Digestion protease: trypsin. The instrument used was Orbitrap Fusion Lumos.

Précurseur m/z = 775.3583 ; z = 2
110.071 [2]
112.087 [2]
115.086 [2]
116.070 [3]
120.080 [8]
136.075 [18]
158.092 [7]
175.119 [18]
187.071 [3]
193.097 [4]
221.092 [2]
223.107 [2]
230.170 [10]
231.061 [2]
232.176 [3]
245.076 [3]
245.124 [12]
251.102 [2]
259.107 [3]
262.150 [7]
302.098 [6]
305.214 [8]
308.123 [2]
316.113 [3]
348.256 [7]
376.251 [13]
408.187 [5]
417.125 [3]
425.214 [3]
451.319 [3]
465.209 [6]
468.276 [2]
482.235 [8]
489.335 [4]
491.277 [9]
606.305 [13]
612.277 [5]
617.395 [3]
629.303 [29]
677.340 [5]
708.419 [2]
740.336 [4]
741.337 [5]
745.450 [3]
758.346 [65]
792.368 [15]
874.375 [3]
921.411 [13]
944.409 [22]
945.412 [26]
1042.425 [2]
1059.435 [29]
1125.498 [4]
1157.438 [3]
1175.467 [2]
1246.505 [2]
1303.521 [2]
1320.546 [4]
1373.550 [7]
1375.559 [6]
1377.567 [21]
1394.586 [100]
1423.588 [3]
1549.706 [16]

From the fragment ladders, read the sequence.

With m/z 775.3583 and charge 2+, the precursor has a neutral mass of 1548.702 Da.

y ions, from the C-terminus, starting at water plus a proton (19.018):
y1 175.119: +156.101 = R
y2 262.150: +87.031 = S
y3 425.214: +163.064 = Y
y4 482.235: +57.021 = G
y5 629.303: +147.068 = F
y6 758.346: +129.043 = E
y? 944.409: +186.063 = maybe W, or A + D, or E + G; order not shown
y? 1059.435: +115.026 = D
Delta (MH+ - last y): 490.27 = maybe W, or A + D, or E + G, after taking off the terminal +304.21; order not shown

b series, reading in from the N-terminus, initial value a proton (1.007):
b1 376.251: +375.244 = A with the terminal +304.21
b2 491.277: +115.026 = D
b3 606.305: +115.028 = D
b4 677.340: +71.035 = A
b5 792.368: +115.028 = D
b6 921.411: +129.043 = E
b8 1125.498: +204.087 = maybe F + G; order not shown
The whole peptide (MH+ - H2O) lies 406.20 above the last b ion, matching a stretch that the mass alone does not identify

Answer: the peptide is (+304.21)-ADDADEFGYSR, with calculated mass 1548.702 Da.

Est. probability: 0.99
Identified fragments: 112.087 (immonium R-NH3); 120.080 (immonium F); 136.075 (immonium Y); 158.092 (y1-NH3); 175.119 (y1); 187.071 (int DA); 193.097 (int GY-CO); 221.092 (int GY); 223.107 (int YS-CO); 231.061 (int DD); 245.076 (int DE); 245.124 (y2-NH3); 251.102 (int YS); 262.150 (y2); 302.098 (int DDA); 305.214 (tag ion); 308.123 (int GYS); 316.113 (int ADE); 348.256 (a1); 376.251 (b1); 408.187 (y3-NH3); 417.125 (int DDAD); 425.214 (y3); 465.209 (y4-NH3); 482.235 (y4); 491.277 (b2); 606.305 (b3); 612.277 (y5-NH3); 629.303 (y5); 677.340 (b4); 740.336 (y6-H2O); 758.346 (y6); 792.368 (b5); 921.411 (b6); 944.409 (y8); 945.412 (y8 iso1); 1059.435 (y9); 1125.498 (b8); 1157.438 (y10-NH3); 1549.706 (precursor)